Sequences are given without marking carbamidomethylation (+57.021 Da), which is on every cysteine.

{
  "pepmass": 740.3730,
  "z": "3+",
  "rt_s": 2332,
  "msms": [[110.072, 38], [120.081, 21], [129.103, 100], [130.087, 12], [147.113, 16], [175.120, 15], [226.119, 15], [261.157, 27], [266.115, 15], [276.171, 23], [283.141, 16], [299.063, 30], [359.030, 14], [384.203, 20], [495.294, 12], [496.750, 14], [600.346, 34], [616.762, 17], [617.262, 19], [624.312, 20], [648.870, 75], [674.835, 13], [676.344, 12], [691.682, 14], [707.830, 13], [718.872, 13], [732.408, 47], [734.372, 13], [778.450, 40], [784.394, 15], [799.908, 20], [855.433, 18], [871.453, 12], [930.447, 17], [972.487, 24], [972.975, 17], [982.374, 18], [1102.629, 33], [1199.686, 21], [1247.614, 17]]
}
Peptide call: FKMDVHITPGTHASEHAVNK
Reliability: confident
Lower-ranked matches: n/a
Modified residues: none | Calculated mass: 2218.0953 Da | Precursor error: +0.8 ppm | Observed mass: 2218.097 Da
Ions assigned: [(110.072, "imm. H"), (120.081, "imm. F"), (129.103, "y1-H2O"), (130.087, "y1-NH3"), (147.113, "y1"), (261.157, "y2"), (276.171, "b2"), (496.750, "y9++"), (624.312, "y12++"), (674.835, "y13++"), (734.372, "p-H2O+++"), (784.394, "y7"), (799.908, "y15++"), (855.433, "y8"), (871.453, "b7"), (930.447, "b17++"), (1247.614, "y12")]

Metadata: The sample under study is from Homo sapiens. Conditions of this sample: material: bladder tissue; method: LC-MS/MS, Q Exactive HF. The protein sample was treated with trypsin for digestion. The fragmentation method was HCD.